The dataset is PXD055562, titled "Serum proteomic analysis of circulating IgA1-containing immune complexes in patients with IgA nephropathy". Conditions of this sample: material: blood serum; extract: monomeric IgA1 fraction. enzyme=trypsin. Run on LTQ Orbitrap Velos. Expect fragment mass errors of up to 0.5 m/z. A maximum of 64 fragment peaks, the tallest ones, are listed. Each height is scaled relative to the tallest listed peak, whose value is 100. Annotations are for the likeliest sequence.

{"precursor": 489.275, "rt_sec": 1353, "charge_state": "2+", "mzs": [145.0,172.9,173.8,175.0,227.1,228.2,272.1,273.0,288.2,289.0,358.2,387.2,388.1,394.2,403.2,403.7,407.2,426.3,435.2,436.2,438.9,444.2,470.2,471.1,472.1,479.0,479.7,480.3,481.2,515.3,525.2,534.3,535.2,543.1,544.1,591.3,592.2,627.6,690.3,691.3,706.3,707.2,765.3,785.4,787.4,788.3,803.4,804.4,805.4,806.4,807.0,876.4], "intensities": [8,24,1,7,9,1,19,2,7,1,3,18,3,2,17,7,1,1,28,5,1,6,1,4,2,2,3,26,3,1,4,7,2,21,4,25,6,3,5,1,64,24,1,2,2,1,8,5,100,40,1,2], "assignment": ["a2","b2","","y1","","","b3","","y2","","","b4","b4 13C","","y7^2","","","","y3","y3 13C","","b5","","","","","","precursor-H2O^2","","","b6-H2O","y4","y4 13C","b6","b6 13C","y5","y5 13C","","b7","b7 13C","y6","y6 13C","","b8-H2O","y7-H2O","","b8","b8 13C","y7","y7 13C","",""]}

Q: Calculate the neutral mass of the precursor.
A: The calculation (m/z − 1.00728) × 2 returns 976.535 Da.

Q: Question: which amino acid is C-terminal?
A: It is arginine (R).

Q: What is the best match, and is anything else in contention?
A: TAVDGVFIR
Posterior probability: 99%

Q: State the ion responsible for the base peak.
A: The peak at m/z 805.4 is the ion y7, which here means the last 7 residues (VDGVFIR), charge 1+.

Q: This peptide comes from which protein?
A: Inter-alpha-trypsin inhibitor heavy chain H1 (ITIH1, P19827), residues 46 to 54.

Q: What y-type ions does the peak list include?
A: y1, y2, y3, y4, y5, y6 and y7.